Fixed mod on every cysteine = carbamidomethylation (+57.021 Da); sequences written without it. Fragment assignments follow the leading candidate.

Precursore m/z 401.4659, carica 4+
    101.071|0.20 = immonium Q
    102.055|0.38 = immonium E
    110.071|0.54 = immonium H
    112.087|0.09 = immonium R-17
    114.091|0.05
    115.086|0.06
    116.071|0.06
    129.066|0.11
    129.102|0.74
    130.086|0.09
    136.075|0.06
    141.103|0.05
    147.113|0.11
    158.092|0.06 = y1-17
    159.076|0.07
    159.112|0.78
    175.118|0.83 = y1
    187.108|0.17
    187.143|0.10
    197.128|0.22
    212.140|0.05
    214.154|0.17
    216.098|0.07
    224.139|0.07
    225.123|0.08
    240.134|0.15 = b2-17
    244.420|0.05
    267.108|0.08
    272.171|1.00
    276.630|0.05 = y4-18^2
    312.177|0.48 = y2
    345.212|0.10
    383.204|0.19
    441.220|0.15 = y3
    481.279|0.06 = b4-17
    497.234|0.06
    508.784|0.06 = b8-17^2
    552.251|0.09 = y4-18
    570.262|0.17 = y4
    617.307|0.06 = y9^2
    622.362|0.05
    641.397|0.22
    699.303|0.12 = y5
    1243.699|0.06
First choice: KQIQLRHEEEHR
Posterior probability: 99%
PTMs: none | Calculated monoisotopic mass: 1601.8386 Da | Intensity explained: 42% | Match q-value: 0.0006 | Protein: Paraspeckle component 1 (Pspc1, Q8R326) | Protein positions: 345-356 | Measured neutral mass: 1601.834 Da | Residues the ladder does not order: K1-I3, Q4-H7

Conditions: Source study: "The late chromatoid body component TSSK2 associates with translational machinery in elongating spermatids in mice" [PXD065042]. The sample is from Mus musculus. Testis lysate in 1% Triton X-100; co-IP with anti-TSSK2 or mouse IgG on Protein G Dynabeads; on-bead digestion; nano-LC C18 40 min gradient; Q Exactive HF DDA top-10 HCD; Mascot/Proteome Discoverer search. Sample details: strain: C57BL/6; material: testis lysate; treatment: anti-TSSK2 immunoprecipitation; extract: co-immunoprecipitation on Protein G beads. Proteins were cut into peptides with trypsin. Fragment spectra were generated by HCD and measured on Q Exactive HF.